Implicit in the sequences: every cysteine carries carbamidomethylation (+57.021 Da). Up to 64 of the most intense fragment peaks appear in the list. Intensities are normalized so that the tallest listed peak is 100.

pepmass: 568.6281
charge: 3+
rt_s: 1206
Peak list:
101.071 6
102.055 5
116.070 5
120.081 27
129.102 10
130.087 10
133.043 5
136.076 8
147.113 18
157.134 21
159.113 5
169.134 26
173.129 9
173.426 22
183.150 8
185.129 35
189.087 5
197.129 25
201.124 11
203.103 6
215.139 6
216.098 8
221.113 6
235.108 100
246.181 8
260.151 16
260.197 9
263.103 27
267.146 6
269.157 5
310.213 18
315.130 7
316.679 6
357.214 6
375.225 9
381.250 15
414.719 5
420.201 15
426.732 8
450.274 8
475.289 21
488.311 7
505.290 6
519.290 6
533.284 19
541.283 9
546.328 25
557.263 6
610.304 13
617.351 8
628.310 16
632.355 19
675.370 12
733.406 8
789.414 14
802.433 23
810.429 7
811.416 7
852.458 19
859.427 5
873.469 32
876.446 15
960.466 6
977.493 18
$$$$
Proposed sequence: PVIACSVTSNEASQLK 99%
Modifications: only the fixed ones
Molecular formula: C71H122N20O26S
Error: +3.8 ppm
Intensity explained: 35%
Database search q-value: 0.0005
Measured neutral mass: 1702.862 Da
Order not shown by the fragments: P1-V2, S13-Q14
Interpreted peaks: 169.134: a2; 197.129: b2; 546.328: y5; 475.289: y4; 977.493: y9; 147.113: y1; 310.213: b3; 628.310: b6; 381.250: b4; 876.446: y8; 789.414: y7; 610.304: b6-H2O; 675.370: y6; 129.102: y1-H2O; 130.087: y1-NH3; 260.197: y2; 541.283: b5; 315.130: internal-NEA; 101.071: imm. Q; 960.466: y9-NH3; 102.055: imm. E; 133.043: imm. C(cam); 859.427: y8-NH3

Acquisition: Sampled organism(s): Arabidopsis thaliana. RNA polymerase V was affinity purified from an Arabidopsis thaliana T87 cell line stably expressing FLAG-tagged NRPE1 and analysed by LC-MS/MS to confirm its subunit composition, supporting a cryo-EM structure of the Pol V elongation complex bound to KTF1. A single run was acquired. Enzymatic digestion was performed using trypsin. Mass spectrometer: Q Exactive. Fragmentation method: HCD.